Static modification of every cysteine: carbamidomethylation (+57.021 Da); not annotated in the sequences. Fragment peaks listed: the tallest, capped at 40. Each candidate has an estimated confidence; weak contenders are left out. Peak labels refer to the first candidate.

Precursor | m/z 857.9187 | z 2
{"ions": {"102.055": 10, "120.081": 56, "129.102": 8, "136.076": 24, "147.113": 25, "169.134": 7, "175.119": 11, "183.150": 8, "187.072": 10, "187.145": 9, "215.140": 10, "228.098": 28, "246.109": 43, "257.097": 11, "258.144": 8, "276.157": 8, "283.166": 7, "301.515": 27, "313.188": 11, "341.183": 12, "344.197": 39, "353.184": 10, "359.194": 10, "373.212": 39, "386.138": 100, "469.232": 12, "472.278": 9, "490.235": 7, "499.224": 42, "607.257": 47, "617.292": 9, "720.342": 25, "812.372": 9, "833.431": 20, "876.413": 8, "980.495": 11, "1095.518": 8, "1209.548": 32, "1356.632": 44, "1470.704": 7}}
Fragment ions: 120.081 [imm F], 607.257 [y5], 1356.632 [y11], 246.109 [b3], 228.098 [b3-H2O], 720.342 [y6], 147.113 [y1], 833.431 [y7], 341.183 [b4-H2O], 980.495 [y8], 215.140 [internal TI], 102.055 [imm E], 359.194 [b4], 187.145 [internal TI-CO], 258.144 [y2-H2O], 129.102 [y1-H2O], 276.157 [y2]
Peptide candidates: {"SGTIFDNFLITDDEK": "probable, 90%"}
Modifications: none
Cleavages seen: 8 of 14
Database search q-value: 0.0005
Order not fixed by the main ion series: S1-T3, F5-N7, T11-D13

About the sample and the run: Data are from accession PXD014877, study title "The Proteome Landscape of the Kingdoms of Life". Automated in-StageTip (PreOmics iST) lysis, reduction and alkylation at 95 °C, trypsin/LysC digestion; eukaryotic peptides fractionated into 8 high-pH reversed-phase fractions; nanoLC on uPAC micropillar columns, label-free DDA on Q Exactive HF-X. Experimental condition: organism: Gallus gallus; fraction: high-pH fraction 7. Digestion was done with trypsin. Frag. method: HCD.